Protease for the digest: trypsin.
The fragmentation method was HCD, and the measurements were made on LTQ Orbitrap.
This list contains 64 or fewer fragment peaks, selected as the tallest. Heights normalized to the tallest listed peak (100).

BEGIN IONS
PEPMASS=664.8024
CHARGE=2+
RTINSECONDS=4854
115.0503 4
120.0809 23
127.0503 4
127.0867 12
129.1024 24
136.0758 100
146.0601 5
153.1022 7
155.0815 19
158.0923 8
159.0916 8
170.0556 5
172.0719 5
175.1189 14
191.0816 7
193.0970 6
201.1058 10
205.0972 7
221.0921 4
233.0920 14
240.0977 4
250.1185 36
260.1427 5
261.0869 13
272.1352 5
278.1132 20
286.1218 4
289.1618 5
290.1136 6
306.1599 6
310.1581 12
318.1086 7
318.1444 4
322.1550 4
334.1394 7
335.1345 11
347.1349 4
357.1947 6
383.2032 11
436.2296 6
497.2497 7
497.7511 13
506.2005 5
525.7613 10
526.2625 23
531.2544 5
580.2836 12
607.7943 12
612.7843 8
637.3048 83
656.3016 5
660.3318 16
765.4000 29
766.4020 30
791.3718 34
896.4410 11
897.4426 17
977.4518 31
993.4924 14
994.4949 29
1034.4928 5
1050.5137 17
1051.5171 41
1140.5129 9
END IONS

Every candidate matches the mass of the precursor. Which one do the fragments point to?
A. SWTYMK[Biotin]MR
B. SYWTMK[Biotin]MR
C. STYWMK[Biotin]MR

The answer is C. How many b and y ions does each candidate match? 4 for A, 4 for B and 6 for C.

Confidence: 90%
Assigned peaks: y1 (175.1189), y2 (306.1599), y3 (660.3318), y4 (791.3718), y5 (977.4518), y6 (1140.5129), y1-NH3 (158.0923), b3-H2O (334.1394), immonium Y (136.0758), immonium W (159.0916)